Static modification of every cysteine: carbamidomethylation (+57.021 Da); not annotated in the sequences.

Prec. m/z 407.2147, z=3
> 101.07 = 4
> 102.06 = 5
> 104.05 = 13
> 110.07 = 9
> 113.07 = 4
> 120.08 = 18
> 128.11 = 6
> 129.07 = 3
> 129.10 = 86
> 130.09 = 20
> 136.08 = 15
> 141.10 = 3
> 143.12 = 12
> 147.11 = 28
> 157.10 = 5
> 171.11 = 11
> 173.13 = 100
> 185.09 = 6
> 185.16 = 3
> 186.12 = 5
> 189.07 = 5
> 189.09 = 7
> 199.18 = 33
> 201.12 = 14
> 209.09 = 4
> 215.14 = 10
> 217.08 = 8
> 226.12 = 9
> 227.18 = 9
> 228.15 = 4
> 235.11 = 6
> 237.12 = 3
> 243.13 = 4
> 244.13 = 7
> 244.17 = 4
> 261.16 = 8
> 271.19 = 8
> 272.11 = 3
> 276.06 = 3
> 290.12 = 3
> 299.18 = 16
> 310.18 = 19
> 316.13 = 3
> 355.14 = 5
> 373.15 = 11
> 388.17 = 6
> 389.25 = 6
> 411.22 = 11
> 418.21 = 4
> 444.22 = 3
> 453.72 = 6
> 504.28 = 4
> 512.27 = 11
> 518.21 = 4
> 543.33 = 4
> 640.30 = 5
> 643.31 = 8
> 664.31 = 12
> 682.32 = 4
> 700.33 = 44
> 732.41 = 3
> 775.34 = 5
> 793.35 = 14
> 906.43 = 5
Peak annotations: 147.11 y(1) +K; 261.16 y(2) +N; 389.25 y(3) +K; 504.28 y(4) +D; 664.31 y(5) +C; 793.35 y(6) +E; 906.43 y(7) +L; 453.72 y(7)^2+; 201.12 b(2) +SL; 129.10 y(1)-H2O; 130.09 y(1)-NH3; 244.13 y(2)-NH3; 775.34 y(6)-H2O; 388.17 y(6)-H2O^2+; 173.13 a(2); 518.21 CDKN internal; 102.06 immonium E
Top hit: SLLLECDKNK - 0.90
Modifications: only the fixed ones
Chemical formula: C51H90N14O18S
Share of listed intensity explained: 46%
Bond coverage: 8 of 9
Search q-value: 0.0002

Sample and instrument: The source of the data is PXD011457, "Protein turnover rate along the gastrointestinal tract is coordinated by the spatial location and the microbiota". The origin of the sample is Mus musculus. Proteins were proteolysed with trypsin. Frag. method: HCD.